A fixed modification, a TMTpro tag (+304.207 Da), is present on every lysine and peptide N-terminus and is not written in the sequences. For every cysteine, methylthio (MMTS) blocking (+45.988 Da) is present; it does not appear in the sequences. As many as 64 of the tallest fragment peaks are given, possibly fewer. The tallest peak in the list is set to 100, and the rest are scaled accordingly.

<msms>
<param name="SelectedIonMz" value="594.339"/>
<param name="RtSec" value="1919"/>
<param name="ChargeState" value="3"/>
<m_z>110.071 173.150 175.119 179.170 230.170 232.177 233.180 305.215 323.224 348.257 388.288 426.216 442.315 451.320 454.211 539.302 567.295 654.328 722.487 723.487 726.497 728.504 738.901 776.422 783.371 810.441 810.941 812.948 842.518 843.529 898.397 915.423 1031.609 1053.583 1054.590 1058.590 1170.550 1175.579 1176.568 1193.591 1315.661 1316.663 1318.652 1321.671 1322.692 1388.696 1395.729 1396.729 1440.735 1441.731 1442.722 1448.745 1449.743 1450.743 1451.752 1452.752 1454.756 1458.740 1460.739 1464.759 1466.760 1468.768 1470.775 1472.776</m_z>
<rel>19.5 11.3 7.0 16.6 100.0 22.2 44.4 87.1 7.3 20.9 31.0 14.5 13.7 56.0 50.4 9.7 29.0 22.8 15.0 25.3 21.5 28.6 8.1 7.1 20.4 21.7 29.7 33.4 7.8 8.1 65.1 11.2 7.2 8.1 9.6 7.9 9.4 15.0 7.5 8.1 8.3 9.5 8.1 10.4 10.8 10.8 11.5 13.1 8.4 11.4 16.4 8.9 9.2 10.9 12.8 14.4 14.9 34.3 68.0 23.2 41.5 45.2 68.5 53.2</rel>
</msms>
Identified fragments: whole tag (305.215), a1 (426.216), y2++ (442.315), y1 (451.320), b1 (454.211), a2 (539.302), b2 (567.295), b3 (654.328), b4 (783.371), b5 (898.397)
Possible sequences:
* CLSEDKK [0.99]
Formula: C58[13C]21H136N12[15N]6O22S2; Calculated mass: 1780.0045 Da; Explained intensity: 25%; Bonds covered: 6 of 6; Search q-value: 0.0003; Protein's organism: Homo sapiens; Measured neutral mass: 1779.995 Da; Specificity: one end was not made by the enzyme; Order not fixed by the main ion series: none

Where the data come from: Source organism: Homo sapiens. Sample details: strain: LNCaP; material: nuclear lysate. Proteolysis was carried out with trypsin. These are HCD spectra acquired on Orbitrap Exploris 480.